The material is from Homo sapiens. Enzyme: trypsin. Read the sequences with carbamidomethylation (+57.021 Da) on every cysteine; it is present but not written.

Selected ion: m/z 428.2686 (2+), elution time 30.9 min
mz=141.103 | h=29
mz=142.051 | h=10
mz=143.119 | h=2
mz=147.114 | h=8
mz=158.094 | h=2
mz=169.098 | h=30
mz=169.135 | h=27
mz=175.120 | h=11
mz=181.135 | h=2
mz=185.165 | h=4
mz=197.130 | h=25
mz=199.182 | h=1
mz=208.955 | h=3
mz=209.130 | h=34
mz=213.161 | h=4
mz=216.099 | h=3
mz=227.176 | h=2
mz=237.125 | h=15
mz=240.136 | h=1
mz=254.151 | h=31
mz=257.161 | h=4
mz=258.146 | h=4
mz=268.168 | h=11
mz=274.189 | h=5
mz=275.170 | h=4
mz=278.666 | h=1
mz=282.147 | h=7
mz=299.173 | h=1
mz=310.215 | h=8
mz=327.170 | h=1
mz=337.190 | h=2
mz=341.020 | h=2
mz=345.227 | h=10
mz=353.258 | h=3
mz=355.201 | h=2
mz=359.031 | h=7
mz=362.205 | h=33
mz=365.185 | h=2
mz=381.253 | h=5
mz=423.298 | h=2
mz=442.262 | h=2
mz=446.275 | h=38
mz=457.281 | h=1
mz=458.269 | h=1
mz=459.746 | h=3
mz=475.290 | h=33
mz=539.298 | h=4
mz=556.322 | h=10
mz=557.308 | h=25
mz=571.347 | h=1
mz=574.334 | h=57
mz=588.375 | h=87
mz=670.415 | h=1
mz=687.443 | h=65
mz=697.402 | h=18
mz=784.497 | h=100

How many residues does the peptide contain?
Its length is 8 residues.

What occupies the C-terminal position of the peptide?
Residue: lysine (K).

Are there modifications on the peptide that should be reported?
No reportable modification.

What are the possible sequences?
* APVLISQK	99%

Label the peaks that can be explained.
141.103 is a2+, 147.114 is y1+, 169.098 is b2+, 169.135 is internal PV-CO, 185.165 is internal VL-CO, 197.130 is internal PV, 199.182 is internal LI-CO, 213.161 is internal VL, 216.099 is internal SQ, 227.176 is internal LI, 257.161 is y2-H2O+, 258.146 is y2-NH3+, 268.168 is b3+, 275.170 is y2+, 310.215 is internal PVL, 353.258 is a4+, 362.205 is y3+, 381.253 is b4+, 423.298 is internal PVLI, 457.281 is y4-H2O+, 458.269 is y4-NH3+, 475.290 is y4+, 571.347 is y5-NH3+, 588.375 is y5+, 670.415 is y6-NH3+, 687.443 is y6+, 784.497 is y7+

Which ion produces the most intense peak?
The ion y7+ gives the peak at m/z 784.497; it corresponds to the last 7 residues (PVLISQK), charge 1+.

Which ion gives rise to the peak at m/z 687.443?
The annotation at m/z 687.443 is y6+, which stands for the last 6 residues (VLISQK), charge 1+.

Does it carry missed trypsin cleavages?
None.

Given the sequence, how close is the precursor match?
The calculated value is m/z 428.2686, and the resulting error is +0.1 ppm.